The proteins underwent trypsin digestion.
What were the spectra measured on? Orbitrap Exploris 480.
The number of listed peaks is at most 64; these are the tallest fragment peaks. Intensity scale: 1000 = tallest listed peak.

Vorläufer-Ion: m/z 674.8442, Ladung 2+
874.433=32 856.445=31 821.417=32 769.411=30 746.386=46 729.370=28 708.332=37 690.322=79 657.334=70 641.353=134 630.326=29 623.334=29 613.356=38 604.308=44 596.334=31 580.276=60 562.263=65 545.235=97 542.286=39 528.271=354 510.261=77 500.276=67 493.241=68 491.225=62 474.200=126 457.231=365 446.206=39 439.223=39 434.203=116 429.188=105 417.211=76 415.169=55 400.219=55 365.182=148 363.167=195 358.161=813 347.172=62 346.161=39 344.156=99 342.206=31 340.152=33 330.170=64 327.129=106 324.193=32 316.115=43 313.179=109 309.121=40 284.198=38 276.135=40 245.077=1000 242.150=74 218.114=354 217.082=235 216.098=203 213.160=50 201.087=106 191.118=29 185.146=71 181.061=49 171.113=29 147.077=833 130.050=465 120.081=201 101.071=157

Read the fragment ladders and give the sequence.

Charge 2+ and m/z 674.8442 put the neutral mass of the precursor at 1347.674 Da.

y ions, from the C-terminus, starting at water plus a proton (19.018):
y1 147.077: +128.059 = Q
y2 218.114: +71.037 = A
y3 365.182: +147.068 = F
y4 493.241: +128.059 = Q
y5 580.276: +87.035 = S
y6 708.332: +128.056 = Q
y7 821.417: +113.085 = L/I
From the end of the y ladder to the whole peptide (MH+): 527.26 = a stretch of undetermined residues

With a proton (1.007) as the starting point, the b ladder from the N-terminus reads:
b2 245.077: +244.070 = maybe D + E, or M(+15.99) + P; order not shown
b3 358.161: +113.084 = L/I
b4 457.231: +99.070 = V
b5 528.271: +71.040 = A
b6 641.353: +113.082 = L/I
b7 769.411: +128.058 = Q
b8 856.445: +87.034 = S

Together the steps give [244.070]LVALQSQFAQ, with each open stretch written as its mass. Any L could be I.

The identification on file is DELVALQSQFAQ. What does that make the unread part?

244.070 = DE (calculated 244.070)
Whole peptide: calculated 1347.667 Da, measured 1347.674.

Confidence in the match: 99%
Peak annotations:
101.07	imm. Q
120.08	imm. F
130.05	y1-NH3+
147.08	y1+
171.11	internal VA
201.09	y2-NH3+
213.16	internal LV
216.10	internal QS
217.08	a2+
218.11	y2+
242.15	internal LQ
245.08	b2+
276.14	internal QF
284.20	internal LVA
324.19	internal ELV-H2O
330.17	a3+
340.15	b3-H2O+
342.21	internal ELV
344.16	internal QSQ
347.17	y3-H2O+
358.16	b3+
363.17	internal SQF
365.18	y3+
400.22	internal ALQS
434.20	internal SQFA
439.22	b4-H2O+
457.23	b4+
491.23	internal QSQF
493.24	y4+
500.28	a5+
510.26	b5-H2O+
528.27	b5+
562.26	y5-H2O+
580.28	y5+
613.36	a6+
641.35	b6+
690.32	y6-H2O+
708.33	y6+
769.41	b7+
821.42	y7+
856.45	b8+